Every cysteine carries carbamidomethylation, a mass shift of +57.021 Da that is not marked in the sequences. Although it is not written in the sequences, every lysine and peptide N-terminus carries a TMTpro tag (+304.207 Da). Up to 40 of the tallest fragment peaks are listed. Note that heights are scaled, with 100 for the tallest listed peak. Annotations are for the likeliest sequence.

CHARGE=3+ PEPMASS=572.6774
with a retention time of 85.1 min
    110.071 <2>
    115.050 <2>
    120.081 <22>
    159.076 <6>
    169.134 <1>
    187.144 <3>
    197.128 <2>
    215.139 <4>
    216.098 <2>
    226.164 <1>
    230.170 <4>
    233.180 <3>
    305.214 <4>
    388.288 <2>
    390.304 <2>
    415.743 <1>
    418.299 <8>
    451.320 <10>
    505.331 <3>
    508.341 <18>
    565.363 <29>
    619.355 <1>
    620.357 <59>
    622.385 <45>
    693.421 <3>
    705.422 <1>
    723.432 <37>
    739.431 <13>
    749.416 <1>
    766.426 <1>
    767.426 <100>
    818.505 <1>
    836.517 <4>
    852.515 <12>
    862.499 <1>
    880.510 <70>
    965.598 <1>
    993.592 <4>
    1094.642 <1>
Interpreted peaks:
internal-GG	115.05
Imm-F	120.08
internal-TG	159.08
internal-IT-CO	187.14
internal-IT-H2O	197.13
internal-IT	215.14
internal-TGG	216.10
y1++	226.16
intact tag	305.21
a1	390.30
b1	418.30
y1	451.32
b2	505.33
y2	508.34
y3	565.36
b3	620.36
y4	622.39
y5-H2O	705.42
y5	723.43
a4	739.43
b4-H2O	749.42
b4	767.43
y6-H2O	818.51
y6	836.52
a5	852.52
b5-H2O	862.50
b5	880.51
a6	965.60
b6	993.59
b7	1094.64
Putative peptide: LSDFLITGGGK
Match probability: 99%
Close rivals: n/a
Mods: only the fixed ones | Precursor error: -0.6 ppm | Observed mass: 1715.010 Da | Residues the ladder does not order: none

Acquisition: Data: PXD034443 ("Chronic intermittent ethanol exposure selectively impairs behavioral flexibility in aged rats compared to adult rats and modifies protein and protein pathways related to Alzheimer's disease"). The sample was obtained from Rattus norvegicus. Proteolysis was carried out with trypsin. Instrument = Q Exactive HF.